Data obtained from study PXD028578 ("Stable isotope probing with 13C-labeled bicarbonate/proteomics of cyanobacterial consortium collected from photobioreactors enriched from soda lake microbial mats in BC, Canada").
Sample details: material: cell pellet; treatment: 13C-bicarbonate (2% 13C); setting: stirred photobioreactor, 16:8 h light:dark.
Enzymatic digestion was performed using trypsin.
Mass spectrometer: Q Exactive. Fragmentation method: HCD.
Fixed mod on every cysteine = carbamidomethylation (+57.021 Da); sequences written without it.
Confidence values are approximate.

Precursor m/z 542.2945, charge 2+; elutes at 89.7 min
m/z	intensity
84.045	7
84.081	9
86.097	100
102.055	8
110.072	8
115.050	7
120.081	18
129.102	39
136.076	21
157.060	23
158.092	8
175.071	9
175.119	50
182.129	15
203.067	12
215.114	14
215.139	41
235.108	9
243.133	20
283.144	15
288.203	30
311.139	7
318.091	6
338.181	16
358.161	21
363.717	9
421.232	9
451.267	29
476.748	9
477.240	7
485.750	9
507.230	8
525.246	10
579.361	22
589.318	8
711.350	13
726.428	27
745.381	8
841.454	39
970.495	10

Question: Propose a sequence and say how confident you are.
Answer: LEDFKIYR
How sure: near certain, 99%

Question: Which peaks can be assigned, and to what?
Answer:
  86.097 imm. L/I
  175.119 y1
  215.139 a2
  841.454 y6
  451.267 y3
  726.428 y5
  579.361 y4
  358.161 b3
  136.076 imm. Y
  243.133 b2
  120.081 imm. F
  338.181 y2
  970.495 y7
  363.717 y5 2+
  485.750 y7 2+
  476.748 y7-H2O 2+
  421.232 y6 2+
  84.081 imm. K-NH3
  158.092 y1-NH3
  102.055 imm. E
  84.045 imm. E-H2O
  477.240 y7-NH3 2+

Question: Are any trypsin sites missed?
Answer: 1 left uncut: after K5.

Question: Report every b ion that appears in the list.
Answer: b2 and b3.